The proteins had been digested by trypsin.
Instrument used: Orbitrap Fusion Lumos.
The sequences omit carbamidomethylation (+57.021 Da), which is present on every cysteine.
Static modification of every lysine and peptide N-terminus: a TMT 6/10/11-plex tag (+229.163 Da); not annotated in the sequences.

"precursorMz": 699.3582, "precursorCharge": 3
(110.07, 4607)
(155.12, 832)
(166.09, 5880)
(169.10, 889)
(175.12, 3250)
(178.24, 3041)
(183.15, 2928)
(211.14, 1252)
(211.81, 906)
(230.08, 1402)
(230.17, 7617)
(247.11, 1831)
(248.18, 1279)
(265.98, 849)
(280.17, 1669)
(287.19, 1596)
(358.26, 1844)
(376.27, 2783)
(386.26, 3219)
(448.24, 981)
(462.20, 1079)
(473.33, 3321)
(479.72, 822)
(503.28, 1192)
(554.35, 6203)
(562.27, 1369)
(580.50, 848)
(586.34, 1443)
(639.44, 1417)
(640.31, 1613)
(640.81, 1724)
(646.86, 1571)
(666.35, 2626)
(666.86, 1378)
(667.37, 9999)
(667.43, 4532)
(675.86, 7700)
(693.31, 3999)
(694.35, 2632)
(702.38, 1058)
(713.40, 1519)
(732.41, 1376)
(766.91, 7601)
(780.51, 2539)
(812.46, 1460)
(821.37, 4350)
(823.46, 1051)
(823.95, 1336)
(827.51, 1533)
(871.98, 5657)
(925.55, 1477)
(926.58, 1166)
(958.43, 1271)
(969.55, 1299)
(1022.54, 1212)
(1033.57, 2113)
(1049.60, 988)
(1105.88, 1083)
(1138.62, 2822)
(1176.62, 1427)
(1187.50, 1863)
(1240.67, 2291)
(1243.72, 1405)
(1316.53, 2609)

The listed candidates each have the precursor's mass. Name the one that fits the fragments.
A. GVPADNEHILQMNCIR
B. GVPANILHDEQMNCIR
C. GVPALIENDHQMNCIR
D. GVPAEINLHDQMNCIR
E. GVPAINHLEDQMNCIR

It is C, GVPALIENDHQMNCIR. b and y ions matched to peaks: 9 for A, 9 for B, 16 for C, 9 for D and 10 for E.

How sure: near certain, 99%
Ions assigned: tag ion at 230.17, b4 at 554.35, imm(H) at 110.07, b5 at 667.43, y6 at 821.37, y5 at 693.31, y1 at 175.12, b2 at 386.26, b9 at 1138.62, y10 at 1316.53, b6 at 780.51, y9 at 1187.50, a2 at 358.26, b1 at 287.19, y4 at 562.27, y7 at 958.43, b11^2+ at 702.38, y3 at 448.24, y7^2+ at 479.72